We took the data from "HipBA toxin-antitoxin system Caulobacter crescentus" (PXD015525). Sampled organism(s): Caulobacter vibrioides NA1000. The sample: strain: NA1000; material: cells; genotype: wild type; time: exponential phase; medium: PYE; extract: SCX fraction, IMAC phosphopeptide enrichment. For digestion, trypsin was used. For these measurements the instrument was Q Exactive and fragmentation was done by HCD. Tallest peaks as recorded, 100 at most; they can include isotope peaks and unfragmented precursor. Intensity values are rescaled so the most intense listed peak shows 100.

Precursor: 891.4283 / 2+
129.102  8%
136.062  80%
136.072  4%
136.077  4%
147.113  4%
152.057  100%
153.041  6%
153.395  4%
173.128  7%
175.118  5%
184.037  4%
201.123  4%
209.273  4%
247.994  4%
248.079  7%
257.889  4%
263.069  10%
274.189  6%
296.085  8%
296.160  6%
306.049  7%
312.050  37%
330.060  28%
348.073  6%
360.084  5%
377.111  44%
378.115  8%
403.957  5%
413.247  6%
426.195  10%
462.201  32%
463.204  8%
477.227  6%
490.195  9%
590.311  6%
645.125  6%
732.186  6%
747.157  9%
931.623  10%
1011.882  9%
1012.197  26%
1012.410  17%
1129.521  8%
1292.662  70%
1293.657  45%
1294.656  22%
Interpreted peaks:
147.113	y(1) +K
477.227	y(4) +DTN
590.311	y(5) +I
1292.662	y(11)
263.069	b(2) +DM(ox)
377.111	b(4) +GG
490.195	b(5) +I
129.102	y(1)-H2O
426.195	b(5)-CH4SO
462.201	a(5)
378.115	b(4)+i
463.204	a(5)+i
1293.657	y(11)+i
1294.656	y(11)+2i
Top candidate: DM(ox)GGIPDIMFVIDTNK, highly likely, 90%
Elemental formula: C77H124N18O26S2; Bond coverage: 6 of 15; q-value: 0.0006; Species: Caulobacter vibrioides; Order not fixed by the main ion series: D1-M2, P6-V11, D13-N15